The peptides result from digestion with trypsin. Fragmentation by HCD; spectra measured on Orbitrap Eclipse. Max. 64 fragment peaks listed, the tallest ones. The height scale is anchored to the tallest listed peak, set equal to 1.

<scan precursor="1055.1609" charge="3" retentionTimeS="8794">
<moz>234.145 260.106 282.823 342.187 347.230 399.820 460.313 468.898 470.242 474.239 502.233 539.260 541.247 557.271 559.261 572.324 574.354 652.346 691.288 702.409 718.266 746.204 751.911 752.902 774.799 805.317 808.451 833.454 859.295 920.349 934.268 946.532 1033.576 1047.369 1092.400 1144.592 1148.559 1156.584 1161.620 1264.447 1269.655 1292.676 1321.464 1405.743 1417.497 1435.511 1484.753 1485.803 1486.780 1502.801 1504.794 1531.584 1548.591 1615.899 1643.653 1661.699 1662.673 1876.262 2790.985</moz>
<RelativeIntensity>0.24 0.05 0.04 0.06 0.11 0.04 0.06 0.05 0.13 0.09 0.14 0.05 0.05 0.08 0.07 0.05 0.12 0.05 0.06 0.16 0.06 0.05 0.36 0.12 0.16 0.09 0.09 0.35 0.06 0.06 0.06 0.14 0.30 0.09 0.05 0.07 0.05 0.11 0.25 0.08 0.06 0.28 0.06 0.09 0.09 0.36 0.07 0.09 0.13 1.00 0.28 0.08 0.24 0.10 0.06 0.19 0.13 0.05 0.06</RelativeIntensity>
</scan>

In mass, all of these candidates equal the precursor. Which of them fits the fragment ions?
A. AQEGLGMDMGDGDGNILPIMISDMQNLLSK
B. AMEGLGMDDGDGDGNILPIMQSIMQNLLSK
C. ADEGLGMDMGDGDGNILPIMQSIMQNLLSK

AMEGLGMDDGDGDGNILPIMQSIMQNLLSK, listed as B.

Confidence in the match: 99%
Explained peaks: 234.145 (y2); 260.106 (internal MQ); 342.187 (internal PIM); 347.230 (y3); 460.313 (y4); 470.242 (internal PIMQ); 474.239 (a5); 502.233 (b5); 541.247 (b6-H2O); 557.271 (internal PIMQS); 559.261 (b6); 572.324 (y10-H2O^2); 574.354 (y5); 702.409 (y6); 751.911 (y13^2); 805.317 (b8); 808.451 (y14^2); 833.454 (y7); 920.349 (b9); 946.532 (y8); 1033.576 (y9); 1092.400 (b11); 1144.592 (y10-NH3); 1161.620 (y10); 1264.447 (b13); 1292.676 (y11); 1321.464 (b14); 1405.743 (y12); 1417.497 (b15-H2O); 1435.511 (b15); 1485.803 (y13-NH3); 1502.801 (y13); 1531.584 (b16-NH3); 1548.591 (b16); 1615.899 (y14); 1643.653 (b17-H2O); 1661.699 (b17)